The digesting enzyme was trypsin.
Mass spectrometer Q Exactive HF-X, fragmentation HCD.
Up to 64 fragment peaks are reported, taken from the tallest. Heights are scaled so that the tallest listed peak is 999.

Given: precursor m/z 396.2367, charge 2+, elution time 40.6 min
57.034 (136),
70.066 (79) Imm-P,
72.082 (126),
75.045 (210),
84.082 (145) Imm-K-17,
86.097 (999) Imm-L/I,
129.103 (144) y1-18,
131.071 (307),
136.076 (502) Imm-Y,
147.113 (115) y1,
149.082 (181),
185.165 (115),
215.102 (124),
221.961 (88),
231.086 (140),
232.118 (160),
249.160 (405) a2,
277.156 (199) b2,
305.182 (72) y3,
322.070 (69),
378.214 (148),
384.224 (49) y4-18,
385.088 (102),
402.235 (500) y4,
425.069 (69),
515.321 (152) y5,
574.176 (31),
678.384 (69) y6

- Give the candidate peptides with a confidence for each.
    LYIPGTK (confidence 0.99)

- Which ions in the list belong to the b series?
  b2.

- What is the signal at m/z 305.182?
  m/z 305.182 is assigned as y3, that is, the last 3 residues (GTK), charge 1+.

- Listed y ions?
  y1, y3, y4, y5 and y6.

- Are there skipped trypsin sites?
  None present.